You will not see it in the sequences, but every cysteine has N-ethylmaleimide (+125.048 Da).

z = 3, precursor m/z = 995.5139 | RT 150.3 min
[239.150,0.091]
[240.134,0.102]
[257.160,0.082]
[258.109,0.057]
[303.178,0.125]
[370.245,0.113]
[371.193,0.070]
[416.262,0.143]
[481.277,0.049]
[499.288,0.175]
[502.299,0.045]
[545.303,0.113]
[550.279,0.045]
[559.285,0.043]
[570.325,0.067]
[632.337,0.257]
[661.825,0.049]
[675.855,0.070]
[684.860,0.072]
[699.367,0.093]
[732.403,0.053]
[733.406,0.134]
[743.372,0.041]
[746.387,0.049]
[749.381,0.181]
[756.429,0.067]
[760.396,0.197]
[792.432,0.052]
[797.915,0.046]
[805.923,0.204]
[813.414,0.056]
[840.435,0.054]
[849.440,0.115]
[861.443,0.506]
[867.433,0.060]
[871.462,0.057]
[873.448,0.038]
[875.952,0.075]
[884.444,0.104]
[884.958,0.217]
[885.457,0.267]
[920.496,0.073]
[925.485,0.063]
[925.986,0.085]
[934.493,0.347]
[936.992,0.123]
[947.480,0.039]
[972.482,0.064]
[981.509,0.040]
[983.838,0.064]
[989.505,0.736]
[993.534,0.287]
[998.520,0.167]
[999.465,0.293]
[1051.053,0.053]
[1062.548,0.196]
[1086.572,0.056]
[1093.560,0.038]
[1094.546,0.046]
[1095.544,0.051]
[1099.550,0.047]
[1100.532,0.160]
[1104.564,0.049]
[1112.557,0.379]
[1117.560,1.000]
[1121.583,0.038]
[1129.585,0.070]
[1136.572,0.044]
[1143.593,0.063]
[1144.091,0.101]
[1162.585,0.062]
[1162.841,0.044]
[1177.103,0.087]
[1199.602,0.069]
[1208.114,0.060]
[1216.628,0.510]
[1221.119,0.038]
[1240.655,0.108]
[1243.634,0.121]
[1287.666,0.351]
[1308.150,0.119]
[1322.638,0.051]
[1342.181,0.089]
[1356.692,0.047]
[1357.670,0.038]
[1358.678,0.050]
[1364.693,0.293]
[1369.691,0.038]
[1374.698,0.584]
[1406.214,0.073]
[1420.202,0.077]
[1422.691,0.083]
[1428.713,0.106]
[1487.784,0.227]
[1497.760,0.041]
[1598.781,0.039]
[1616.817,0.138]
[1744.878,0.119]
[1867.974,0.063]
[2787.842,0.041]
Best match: KQLEAENADLKQELSAVQQTQSELQR
Chance of being right: 0.99
Other candidates: none found
Modifications: none
Calculated mass: 2983.5211 Da
Explained intensity: 85%
Bond coverage: 24 of 25
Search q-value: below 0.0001
Measured neutral mass: 2983.520 Da
Interpreted peaks:
| m/z | ion |
|---|---|
| 239.150 | b(2)-H2O |
| 240.134 | b(2)-NH3 |
| 257.160 | b(2) |
| 258.109 | internal QE |
| 303.178 | y(2) |
| 370.245 | b(3) |
| 371.193 | internal QLE |
| 416.262 | y(3) |
| 481.277 | b(4)-H2O |
| 499.288 | b(4) |
| 545.303 | y(4) |
| 550.279 | y(9)-H2O^2+ |
| 559.285 | y(9)^2+ |
| 570.325 | b(5) |
| 632.337 | y(5) |
| 675.855 | b(12)-H2O^2+ |
| 684.860 | b(12)^2+ |
| 699.367 | b(6) |
| 743.372 | y(6)-NH3 |
| 749.381 | b(13)^2+ |
| 760.396 | y(6) |
| 805.923 | b(14)^2+ |
| 813.414 | b(7) |
| 840.435 | b(15)-H2O^2+ |
| 849.440 | b(15)^2+ |
| 861.443 | y(7) |
| 875.952 | b(16)-H2O^2+ |
| 884.444 | b(8) |
| 884.958 | b(16)^2+ |
| 885.457 | b(16)^2+ isotope |
| 925.485 | b(17)-H2O^2+ |
| 925.986 | b(17)-NH3^2+ |
| 934.493 | b(17)^2+ |
| 936.992 | y(16)^2+ |
| 972.482 | y(8)-NH3 |
| 989.505 | y(8) |
| 993.534 | y(17)^2+ |
| 998.520 | b(18)^2+ |
| 1051.053 | y(18)^2+ |
| 1062.548 | b(19)^2+ |
| 1086.572 | y(19)^2+ |
| 1094.546 | b(10)-H2O |
| 1095.544 | b(10)-H2O isotope |
| 1099.550 | y(9)-H2O |
| 1100.532 | y(9)-NH3 |
| 1104.564 | b(20)-NH3^2+ |
| 1112.557 | b(10) |
| 1117.560 | y(9) |
| 1143.593 | y(20)^2+ |
| 1144.091 | y(20)^2+ isotope |
| 1177.103 | b(21)^2+ |
| 1199.602 | y(10)-NH3 |
| 1208.114 | y(21)^2+ |
| 1216.628 | y(10) |
| 1240.655 | b(11) |
| 1243.634 | y(22)^2+ |
| 1287.666 | y(11) |
| 1308.150 | y(23)^2+ |
| 1356.692 | y(12)-H2O |
| 1357.670 | y(12)-NH3 |
| 1358.678 | y(12)-NH3 isotope |
| 1364.693 | y(24)^2+ |
| 1374.698 | y(12) |
| 1420.202 | y(25)-NH3^2+ |
| 1428.713 | y(25)^2+ |
| 1487.784 | y(13) |
| 1497.760 | b(13) |
| 1616.817 | y(14) |
| 1744.878 | y(15) |
| 1867.974 | b(17) |

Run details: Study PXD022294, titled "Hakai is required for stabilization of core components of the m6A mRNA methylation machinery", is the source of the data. Sample species: Drosophila melanogaster. Sample conditions: strain: S2R+; material: cells; genotype: control knockdown (lacZ dsRNA). The sample was digested using trypsin. Recorded with HCD fragmentation (instrument: Q Exactive Plus).